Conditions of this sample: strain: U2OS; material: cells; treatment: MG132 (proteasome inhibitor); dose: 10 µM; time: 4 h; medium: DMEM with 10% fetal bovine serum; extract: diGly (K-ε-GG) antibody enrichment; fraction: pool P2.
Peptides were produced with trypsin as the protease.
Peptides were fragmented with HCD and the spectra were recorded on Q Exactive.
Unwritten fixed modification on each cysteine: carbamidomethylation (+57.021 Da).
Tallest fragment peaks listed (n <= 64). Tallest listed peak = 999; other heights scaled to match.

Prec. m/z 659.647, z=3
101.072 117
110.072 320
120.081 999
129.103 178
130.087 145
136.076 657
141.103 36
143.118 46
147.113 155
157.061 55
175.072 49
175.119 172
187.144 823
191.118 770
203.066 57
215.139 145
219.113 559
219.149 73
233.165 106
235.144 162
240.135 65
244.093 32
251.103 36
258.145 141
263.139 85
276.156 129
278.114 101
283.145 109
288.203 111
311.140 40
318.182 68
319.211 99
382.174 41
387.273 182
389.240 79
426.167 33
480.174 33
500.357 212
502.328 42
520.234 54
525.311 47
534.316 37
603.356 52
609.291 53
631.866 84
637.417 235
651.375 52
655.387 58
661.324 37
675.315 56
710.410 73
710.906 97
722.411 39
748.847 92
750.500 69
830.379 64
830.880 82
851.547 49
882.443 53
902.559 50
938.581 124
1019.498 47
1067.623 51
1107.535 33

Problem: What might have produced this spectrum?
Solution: AFVYFDQSHCGYLLEK
Conf.: 99%

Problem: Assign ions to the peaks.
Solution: immonium F (120.08), a2 (191.12), immonium Y (136.08), b2 (219.11), immonium H (110.07), y1-H2O (129.10), VY-CO internal (235.14), y1 (147.11), y1-NH3 (130.09), y2-H2O (258.15), y2 (276.16), immonium Q (101.07), YF-CO internal (283.15), y12++ (748.85), VY internal (263.14), y13++ isotope (830.88), y3 (389.24), b3 (318.18), y13++ (830.38), y11++ (675.32), y7 (882.44), y10-NH3++ (609.29), y8 (1019.50), y4 (502.33), YF internal (311.14), y6 (722.41), YFD internal (426.17), DQ internal (244.09)

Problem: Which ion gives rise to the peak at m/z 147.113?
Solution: The signal at m/z 147.113 corresponds to y1, namely the last residue (K), charge 1+.

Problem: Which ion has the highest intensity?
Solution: m/z 120.081: immonium F, the immonium ion of phenylalanine.

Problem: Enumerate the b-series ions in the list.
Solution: b2 and b3.

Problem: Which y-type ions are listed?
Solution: y1, y2, y3, y4, y6, y7, y8, y11, y12 and y13.